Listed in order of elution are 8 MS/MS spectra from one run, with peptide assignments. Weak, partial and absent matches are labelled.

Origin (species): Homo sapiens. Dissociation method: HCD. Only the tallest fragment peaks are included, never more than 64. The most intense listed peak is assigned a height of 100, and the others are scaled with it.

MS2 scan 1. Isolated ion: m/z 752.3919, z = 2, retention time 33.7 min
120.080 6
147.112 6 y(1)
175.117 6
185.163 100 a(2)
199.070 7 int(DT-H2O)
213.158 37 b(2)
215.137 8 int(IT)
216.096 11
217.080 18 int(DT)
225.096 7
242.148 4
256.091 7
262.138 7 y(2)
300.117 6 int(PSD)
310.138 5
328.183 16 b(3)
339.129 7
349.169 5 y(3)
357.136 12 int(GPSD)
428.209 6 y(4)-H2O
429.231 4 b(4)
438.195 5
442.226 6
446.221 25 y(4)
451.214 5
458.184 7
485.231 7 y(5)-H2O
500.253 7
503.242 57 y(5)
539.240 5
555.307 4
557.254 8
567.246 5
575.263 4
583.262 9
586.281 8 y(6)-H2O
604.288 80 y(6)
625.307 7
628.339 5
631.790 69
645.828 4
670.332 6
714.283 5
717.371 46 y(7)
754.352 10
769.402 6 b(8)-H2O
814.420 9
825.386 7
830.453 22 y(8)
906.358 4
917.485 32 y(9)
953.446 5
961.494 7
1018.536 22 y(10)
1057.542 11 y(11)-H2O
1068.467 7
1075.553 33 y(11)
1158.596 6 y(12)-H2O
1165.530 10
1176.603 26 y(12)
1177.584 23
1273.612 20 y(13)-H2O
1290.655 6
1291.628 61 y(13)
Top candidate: IVDTGTSLITGPSDK
Assignment confidence: 0.99
Share of listed intensity explained: 70%
Bonds covered: 13 of 14
Protein match: Cathepsin E (CTSE, P14091)
Observed mass: 1502.769 Da

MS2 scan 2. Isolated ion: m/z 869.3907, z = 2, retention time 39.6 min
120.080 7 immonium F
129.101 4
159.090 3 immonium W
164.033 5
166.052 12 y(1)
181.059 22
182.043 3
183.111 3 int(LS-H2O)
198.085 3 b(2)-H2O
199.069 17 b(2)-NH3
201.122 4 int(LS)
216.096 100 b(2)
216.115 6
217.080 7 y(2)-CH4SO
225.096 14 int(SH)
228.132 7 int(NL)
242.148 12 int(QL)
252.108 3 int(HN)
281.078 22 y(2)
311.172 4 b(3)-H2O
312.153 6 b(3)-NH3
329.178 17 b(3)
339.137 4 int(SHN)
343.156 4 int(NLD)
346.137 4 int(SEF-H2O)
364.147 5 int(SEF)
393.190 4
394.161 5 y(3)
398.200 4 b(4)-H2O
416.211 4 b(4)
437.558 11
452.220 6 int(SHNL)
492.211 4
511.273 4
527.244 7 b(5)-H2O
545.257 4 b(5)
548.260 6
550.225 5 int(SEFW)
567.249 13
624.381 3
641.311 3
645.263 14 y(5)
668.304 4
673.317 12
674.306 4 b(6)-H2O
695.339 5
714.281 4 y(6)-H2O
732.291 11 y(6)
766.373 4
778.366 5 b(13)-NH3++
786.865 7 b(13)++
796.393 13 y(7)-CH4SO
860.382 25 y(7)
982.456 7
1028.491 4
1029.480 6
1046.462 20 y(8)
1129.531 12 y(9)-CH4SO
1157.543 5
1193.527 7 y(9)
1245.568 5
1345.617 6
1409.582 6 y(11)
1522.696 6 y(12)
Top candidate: SQLSEFWKSHNLDM(+15.99)
Assignment confidence: 0.99
Share of listed intensity explained: 74%
Bonds covered: 11 of 13
Protein match: Cathepsin E (CTSE, P14091)
Observed mass: 1736.767 Da

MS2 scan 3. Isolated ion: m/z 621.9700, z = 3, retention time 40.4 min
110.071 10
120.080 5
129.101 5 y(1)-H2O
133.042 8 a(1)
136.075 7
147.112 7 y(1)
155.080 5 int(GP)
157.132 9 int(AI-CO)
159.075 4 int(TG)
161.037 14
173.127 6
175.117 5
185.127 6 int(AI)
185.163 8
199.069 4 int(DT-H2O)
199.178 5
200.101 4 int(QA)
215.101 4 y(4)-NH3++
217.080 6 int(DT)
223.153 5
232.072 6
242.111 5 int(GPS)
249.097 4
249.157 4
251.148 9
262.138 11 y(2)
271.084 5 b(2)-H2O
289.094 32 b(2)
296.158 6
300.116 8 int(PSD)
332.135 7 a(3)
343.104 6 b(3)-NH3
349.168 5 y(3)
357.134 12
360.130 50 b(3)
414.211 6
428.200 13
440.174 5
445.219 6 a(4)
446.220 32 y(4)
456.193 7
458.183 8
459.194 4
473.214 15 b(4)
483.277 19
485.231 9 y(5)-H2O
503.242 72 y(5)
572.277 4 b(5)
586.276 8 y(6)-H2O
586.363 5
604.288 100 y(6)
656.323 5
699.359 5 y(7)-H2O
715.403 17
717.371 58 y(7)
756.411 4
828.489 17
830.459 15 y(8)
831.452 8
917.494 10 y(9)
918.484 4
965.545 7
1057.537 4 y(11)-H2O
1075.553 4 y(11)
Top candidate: C(+57.02)QAIVDTGTSLITGPSDK at M+1
Assignment confidence: 0.90
Share of listed intensity explained: 70%
Bonds covered: 14 of 17
Protein match: Cathepsin E (CTSE, P14091)
Observed mass: 1862.888 Da (M+1 peak)

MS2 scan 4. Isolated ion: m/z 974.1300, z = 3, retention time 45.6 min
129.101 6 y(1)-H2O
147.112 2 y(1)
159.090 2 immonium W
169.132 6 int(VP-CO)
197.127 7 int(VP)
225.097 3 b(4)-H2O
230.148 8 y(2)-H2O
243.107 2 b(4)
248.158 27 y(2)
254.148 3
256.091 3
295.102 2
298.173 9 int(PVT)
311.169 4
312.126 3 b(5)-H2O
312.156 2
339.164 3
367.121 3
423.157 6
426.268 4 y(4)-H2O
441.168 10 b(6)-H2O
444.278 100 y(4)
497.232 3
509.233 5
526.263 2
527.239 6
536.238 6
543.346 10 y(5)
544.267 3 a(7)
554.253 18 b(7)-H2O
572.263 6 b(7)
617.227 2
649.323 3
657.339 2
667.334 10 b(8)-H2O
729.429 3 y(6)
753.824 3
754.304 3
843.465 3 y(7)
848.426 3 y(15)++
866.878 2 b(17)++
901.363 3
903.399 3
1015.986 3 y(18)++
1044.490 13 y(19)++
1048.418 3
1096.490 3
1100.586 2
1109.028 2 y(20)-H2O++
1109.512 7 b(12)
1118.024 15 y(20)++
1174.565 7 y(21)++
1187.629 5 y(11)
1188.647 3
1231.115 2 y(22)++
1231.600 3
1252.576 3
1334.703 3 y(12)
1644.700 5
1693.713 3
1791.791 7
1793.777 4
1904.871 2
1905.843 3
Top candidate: GGAGSELIFGGYDHSHFSGSLNWVPVTK at M+1
Assignment confidence: 0.90
Share of listed intensity explained: 74%
Bonds covered: 16 of 27
Protein match: Cathepsin E (CTSE, P14091)
Observed mass: 2919.368 Da (M+1 peak)

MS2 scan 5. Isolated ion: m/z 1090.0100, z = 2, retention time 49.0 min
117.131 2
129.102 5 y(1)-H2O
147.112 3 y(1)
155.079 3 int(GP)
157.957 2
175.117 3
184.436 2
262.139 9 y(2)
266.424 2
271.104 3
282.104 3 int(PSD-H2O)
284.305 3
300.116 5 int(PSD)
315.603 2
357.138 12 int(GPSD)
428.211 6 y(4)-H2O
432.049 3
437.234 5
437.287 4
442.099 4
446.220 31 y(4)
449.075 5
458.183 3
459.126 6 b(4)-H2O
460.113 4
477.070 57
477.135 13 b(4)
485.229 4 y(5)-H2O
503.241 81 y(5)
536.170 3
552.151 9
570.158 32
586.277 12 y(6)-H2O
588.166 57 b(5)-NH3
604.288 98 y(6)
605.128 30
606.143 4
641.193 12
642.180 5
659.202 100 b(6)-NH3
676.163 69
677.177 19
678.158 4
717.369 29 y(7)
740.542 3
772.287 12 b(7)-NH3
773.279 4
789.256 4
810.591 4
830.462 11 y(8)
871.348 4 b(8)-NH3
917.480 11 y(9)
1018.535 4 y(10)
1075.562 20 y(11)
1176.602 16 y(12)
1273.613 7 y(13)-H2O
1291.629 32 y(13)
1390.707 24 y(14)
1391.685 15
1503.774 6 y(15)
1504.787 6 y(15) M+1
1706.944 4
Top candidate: (+43.01)-SEGC(+57.02)QAIVDTGTSLITGPSDK
Assignment confidence: 0.99
Share of listed intensity explained: 66%
Bonds covered: 15 of 20
Protein match: Cathepsin E (CTSE, P14091)
Observed mass: 2178.005 Da

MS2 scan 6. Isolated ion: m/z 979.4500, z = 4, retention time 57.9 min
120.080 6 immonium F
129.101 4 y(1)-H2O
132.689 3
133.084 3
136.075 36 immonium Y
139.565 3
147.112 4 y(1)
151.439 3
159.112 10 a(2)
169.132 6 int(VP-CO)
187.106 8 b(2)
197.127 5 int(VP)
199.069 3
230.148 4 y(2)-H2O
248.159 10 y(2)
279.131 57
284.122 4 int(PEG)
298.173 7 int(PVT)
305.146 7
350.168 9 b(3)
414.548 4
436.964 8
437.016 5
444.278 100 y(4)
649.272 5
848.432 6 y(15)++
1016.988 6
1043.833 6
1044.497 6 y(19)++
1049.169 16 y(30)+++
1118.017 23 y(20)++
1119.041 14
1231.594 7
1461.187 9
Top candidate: SVYMSSNPEGGAGSELIFGGYDHSHFSGSLNWVPVTK at M+1
Assignment confidence: 0.60
Lower-ranked matches: SVYMSSN(+0.98)PEGGAGSELIFGGYDHSHFSGSLNWVPVTK (0.25)
Either deamidation, or the instrument picked a heavier isotope.
Protein match: Cathepsin E (CTSE, P14091)
Observed mass: 3913.771 Da (M+1 peak)

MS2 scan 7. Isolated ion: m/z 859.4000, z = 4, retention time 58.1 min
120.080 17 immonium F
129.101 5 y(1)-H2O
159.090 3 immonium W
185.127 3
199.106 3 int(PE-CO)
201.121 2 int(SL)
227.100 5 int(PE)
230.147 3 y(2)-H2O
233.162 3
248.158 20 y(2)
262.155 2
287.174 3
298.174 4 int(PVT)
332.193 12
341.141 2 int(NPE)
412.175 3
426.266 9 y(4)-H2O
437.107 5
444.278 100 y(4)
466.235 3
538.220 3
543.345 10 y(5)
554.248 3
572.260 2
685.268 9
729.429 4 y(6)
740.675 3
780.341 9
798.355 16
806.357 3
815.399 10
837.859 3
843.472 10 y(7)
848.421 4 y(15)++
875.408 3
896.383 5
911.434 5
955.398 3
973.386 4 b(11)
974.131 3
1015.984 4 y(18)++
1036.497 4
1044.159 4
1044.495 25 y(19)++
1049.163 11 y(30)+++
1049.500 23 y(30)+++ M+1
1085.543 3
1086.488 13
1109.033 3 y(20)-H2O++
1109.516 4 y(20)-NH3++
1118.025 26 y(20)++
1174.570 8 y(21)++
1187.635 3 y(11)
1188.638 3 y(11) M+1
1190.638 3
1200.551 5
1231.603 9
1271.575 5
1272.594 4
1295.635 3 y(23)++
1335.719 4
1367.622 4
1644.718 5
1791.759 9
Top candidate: SSNPEGGAGSELIFGGYDHSHFSGSLNWVPVTK at M+1
Assignment confidence: 0.80
Lower-ranked matches: SSN(+0.98)PEGGAGSELIFGGYDHSHFSGSLNWVPVTK (0.10)
Protein match: Cathepsin E (CTSE, P14091)
Observed mass: 3433.571 Da (M+1 peak)

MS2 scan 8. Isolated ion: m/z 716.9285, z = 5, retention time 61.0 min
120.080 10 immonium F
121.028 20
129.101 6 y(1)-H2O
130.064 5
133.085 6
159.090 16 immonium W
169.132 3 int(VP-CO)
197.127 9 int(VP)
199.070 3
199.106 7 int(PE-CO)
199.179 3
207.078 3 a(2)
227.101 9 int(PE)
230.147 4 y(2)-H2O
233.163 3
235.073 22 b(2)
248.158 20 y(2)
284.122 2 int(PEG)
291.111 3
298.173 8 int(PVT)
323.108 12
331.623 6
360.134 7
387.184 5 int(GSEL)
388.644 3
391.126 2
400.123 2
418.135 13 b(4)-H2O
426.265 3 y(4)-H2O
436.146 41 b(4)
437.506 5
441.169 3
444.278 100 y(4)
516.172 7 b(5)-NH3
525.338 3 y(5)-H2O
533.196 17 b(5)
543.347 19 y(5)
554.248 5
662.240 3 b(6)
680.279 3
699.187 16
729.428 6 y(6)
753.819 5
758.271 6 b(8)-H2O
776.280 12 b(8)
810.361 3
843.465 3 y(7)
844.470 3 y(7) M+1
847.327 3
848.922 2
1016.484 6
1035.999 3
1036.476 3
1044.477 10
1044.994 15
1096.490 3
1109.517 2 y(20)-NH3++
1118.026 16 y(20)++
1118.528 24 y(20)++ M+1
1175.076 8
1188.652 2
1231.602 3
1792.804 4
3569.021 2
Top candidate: M(+15.99)SSNPEGGAGSELIFGGYDHSHFSGSLNWVPVTK
Assignment confidence: 0.90
Share of listed intensity explained: 69%
Bonds covered: 11 of 33
Protein match: Cathepsin E (CTSE, P14091)
Observed mass: 3579.606 Da